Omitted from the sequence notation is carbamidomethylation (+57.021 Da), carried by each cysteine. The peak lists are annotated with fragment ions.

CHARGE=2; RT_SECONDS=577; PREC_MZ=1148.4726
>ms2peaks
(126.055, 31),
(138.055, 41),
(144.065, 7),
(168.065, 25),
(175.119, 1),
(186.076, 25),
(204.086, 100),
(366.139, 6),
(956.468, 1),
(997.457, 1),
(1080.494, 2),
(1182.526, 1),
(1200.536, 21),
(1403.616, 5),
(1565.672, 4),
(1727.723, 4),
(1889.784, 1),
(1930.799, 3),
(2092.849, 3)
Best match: no confident match

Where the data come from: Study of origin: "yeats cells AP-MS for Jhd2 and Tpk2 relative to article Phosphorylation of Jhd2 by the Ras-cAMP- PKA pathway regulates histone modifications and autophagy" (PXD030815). Biological source: Saccharomyces cerevisiae. Yeast grown in YPD to OD600 1.0; bead-beater lysis; anti-FLAG or IgG bead pull-down of tagged bait; on-bead reduction, alkylation, trypsin digestion; C18 desalting; nanoLC (PepMap C18, 70 min gradient) on Q Exactive HF, DDA; Proteome Discoverer search with phosphosites. Cleaved with trypsin. Acquired on Q Exactive HF with HCD.